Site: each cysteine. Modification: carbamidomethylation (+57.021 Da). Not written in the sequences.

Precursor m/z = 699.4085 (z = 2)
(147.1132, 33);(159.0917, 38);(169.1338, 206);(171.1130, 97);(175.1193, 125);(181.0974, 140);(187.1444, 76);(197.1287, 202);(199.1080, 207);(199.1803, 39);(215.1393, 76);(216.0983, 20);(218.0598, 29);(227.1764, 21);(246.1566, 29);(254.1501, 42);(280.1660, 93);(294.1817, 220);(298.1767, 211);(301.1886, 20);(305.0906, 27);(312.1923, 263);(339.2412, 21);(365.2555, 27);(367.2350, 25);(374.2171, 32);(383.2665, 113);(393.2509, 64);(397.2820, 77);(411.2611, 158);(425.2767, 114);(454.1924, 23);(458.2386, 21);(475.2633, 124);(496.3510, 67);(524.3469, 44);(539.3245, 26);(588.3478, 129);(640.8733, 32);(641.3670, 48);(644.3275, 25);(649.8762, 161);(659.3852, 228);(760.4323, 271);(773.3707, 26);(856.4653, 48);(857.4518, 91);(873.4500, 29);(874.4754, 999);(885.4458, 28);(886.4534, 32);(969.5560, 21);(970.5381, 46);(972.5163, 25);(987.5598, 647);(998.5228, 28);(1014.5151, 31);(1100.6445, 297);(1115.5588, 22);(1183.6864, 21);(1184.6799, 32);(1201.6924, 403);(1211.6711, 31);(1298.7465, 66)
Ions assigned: 175.1193 y1 +R; 246.1566 y2 +A; 374.2171 y3 +Q; 475.2633 y4 +T; 588.3478 y5 +I; 659.3852 y6 +A; 760.4323 y7 +T; 874.4754 y8 +N; 987.5598 y9 +I; 1100.6445 y10 +L; 1201.6924 y11 +T; 1298.7465 y12 +P; 649.8762 y12++; 197.1287 b2 +VP; 298.1767 b3 +T; 411.2611 b4 +L; 524.3469 b5 +I; 458.2386 y4-NH3; 856.4653 y8-H2O; 857.4518 y8-NH3; 969.5560 y9-H2O; 970.5381 y9-NH3; 1183.6864 y11-H2O; 640.8733 y12-H2O++; 280.1660 b3-H2O; 393.2509 b4-H2O; 169.1338 a2; 383.2665 a4; 496.3510 a5; 171.1130 int PT-CO; 181.0974 int PT-H2O; 187.1444 int TL-CO; 199.1080 int PT; 199.1803 int LI-CO; 215.1393 int TL; 216.0983 int NT; 227.1764 int LI; 294.1817 int PTL-H2O; 312.1923 int PTL; 425.2767 int PTLI
Suggested sequence: VPTLINTAITQAR - confident, 99%
Chemical formula: C61H108N18O19
Theoretical neutral mass: 1396.8038 Da
Precursor error: -1.0 ppm
Bond coverage: 12 of 12
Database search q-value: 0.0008
Protein match: ATP synthase subunit g (732934, Q1HQ25)
Taxon: Bombyx mori
Residues the ladder does not order: none

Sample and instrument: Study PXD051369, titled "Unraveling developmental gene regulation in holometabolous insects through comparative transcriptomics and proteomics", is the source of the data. Sample from Bombyx mori. The sample: material: whole animal; time: egg, freshly laid (white); stage: egg. The enzyme used for digestion was trypsin. The peptide ions were fragmented by HCD; the mass spectrometer was Orbitrap Exploris 480.